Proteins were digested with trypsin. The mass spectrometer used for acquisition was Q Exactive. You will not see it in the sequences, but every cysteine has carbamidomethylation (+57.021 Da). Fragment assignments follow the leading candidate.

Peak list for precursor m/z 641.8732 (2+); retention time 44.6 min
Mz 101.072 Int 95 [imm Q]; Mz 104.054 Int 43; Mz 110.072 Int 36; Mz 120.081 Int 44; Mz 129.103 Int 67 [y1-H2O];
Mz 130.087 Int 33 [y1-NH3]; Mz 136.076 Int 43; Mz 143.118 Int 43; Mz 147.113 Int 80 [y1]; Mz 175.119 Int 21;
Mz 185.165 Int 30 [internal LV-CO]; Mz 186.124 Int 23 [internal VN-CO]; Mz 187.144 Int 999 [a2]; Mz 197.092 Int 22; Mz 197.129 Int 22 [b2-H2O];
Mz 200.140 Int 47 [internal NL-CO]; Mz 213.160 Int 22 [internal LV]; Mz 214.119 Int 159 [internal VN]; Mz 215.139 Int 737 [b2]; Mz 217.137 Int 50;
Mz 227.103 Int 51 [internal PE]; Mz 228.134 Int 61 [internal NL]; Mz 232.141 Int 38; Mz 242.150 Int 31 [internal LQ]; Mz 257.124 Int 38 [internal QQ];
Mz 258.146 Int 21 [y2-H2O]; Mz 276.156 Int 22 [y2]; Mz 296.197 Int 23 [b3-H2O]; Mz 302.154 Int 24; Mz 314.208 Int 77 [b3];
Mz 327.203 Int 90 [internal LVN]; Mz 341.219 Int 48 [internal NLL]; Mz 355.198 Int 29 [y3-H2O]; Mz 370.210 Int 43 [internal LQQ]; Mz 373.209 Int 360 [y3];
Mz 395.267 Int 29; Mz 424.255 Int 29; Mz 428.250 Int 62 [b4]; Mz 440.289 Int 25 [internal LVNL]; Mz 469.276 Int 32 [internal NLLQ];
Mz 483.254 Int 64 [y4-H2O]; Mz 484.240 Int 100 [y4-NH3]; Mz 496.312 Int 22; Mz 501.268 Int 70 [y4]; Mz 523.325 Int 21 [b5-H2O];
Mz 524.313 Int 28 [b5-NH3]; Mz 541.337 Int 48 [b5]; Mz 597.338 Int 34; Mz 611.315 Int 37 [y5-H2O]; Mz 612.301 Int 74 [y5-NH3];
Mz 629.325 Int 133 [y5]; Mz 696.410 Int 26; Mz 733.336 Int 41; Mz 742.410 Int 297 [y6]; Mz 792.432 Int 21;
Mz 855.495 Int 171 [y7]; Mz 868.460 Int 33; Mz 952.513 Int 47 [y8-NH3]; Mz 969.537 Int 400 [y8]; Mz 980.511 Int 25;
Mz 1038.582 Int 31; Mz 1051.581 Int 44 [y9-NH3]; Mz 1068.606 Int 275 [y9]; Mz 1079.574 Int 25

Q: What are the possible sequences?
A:
- TLVNLLQQPEK, 99%

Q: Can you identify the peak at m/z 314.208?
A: Peak at m/z 314.208, assigned b3: the first 3 residues (TLV), charge 1+.

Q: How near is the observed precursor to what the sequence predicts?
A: A theoretical m/z of 641.8719 puts the error at +2.0 ppm.